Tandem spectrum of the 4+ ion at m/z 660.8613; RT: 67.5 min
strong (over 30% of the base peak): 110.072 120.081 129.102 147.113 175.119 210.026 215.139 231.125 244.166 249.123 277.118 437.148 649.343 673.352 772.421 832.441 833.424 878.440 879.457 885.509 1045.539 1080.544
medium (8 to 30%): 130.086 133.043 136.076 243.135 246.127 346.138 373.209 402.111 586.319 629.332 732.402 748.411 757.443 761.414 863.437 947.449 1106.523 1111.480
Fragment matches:
147.113  y1
761.414  y13++
832.441  y15++
129.102  y1-H2O
130.086  y1-NH3
110.072  imm H
First choice: KHALLEADVAAHQDRIENIAVQAK
Reliability: uncertain
Lower-ranked matches: none in contention

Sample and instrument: Biological source: Dreissena rostriformis bugensis. Quagga mussels (Dreissena bugensis) were exposed for nine days to microplastic particles of polyamide, polyethylene terephthalate, polystyrene or polylactic acid, or to ground mussel shell as a natural particle control. Behaviour, antioxidant enzyme activity and the digestive gland proteome were compared between exposure groups. Recorded for this sample: material: digestive gland. Proteins were cut into peptides with trypsin. Spectra from Q Exactive HF-X.